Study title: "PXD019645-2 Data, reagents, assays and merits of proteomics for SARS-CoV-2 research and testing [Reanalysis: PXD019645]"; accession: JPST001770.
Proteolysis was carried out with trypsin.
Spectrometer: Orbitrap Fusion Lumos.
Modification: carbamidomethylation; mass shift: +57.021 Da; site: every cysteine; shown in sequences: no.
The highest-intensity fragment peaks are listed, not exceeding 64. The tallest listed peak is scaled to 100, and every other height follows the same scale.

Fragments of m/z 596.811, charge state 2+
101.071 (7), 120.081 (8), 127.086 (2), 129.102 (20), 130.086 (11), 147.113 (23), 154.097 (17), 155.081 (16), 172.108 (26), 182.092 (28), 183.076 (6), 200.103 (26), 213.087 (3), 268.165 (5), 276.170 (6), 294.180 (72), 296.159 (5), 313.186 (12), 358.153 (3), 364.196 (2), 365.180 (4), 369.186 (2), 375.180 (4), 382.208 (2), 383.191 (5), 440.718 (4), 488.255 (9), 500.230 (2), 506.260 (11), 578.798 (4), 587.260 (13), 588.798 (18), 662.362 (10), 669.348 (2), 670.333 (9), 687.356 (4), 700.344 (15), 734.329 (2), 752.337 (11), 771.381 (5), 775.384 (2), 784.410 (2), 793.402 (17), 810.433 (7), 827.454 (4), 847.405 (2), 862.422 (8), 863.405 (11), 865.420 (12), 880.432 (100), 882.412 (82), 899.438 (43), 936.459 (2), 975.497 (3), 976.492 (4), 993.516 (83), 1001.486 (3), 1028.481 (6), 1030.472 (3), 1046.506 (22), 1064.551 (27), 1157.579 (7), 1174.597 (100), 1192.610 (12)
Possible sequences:
* QAISMRPDFK [near certain]
Bond coverage: 9 of 9
Neutral mass: 1191.607 Da
Peak labels: y1 = 147.11, y2 = 294.18, y4 = 506.26, y5 = 662.36, y6 = 793.40, y7 = 880.43, y7(2+) = 440.72, y8 = 993.52, y9 = 1064.55, b2 = 200.10, b3 = 313.19, b6 = 687.36, b7 = 784.41, b8 = 899.44, b9 = 1046.51, y1-H2O = 129.10, y1-NH3 = 130.09, y2-H2O = 276.17, y6-H2O = 775.38, y7-H2O = 862.42, y7-NH3 = 863.41, y8-H2O = 975.50, y8-NH3 = 976.49, b2-H2O = 182.09, b2-NH3 = 183.08, b3-NH3 = 296.16, b4-H2O = 382.21, b4-NH3 = 383.19, b6-H2O = 669.35, b6-NH3 = 670.33, b8-NH3 = 882.41, a1 = 101.07, a2 = 172.11, precursor = 1192.61, int PD = 213.09, int RPD = 369.19, int SMR = 375.18, int MRPD = 500.23, imm(F) = 120.08